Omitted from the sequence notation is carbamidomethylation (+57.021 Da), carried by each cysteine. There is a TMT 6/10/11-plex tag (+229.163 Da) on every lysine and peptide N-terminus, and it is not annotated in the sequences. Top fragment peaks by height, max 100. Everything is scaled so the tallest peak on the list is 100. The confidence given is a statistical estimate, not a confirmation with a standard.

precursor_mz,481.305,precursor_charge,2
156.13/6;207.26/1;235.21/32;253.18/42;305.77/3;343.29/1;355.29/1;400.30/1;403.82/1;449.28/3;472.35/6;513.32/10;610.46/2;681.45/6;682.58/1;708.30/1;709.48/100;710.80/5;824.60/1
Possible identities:
* LGLPVPH - 50%
* IGLPVPH - 50%
These differ only by I and L, which have the same mass.
Neutral mass: 960.595 Da
Fragment annotation, assuming the first: {"b5": 709.48, "y2": 253.18, "y2-H2O": 235.21, "b3": 513.32, "y1": 156.13, "a5": 681.45, "p-H2O++": 472.35, "y4": 449.28, "b4": 610.46, "b2": 400.30, "b1": 343.29}

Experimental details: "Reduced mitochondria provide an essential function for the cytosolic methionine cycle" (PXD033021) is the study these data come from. Organism: Paratrimastix pyriformis. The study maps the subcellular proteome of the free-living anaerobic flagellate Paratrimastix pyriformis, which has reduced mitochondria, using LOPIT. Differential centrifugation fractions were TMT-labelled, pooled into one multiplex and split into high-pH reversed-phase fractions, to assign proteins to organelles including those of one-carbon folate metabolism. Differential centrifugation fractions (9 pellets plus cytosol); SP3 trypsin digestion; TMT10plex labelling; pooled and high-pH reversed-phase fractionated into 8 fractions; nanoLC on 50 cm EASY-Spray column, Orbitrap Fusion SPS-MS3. Sample conditions: material: cells; tmt channels: differential centrifugation subcellular fractions (LOPIT). Digested with trypsin. Fragment spectra were generated by CID and measured on Orbitrap Fusion. Fragment masses are of low resolution, good to about 0.5 m/z.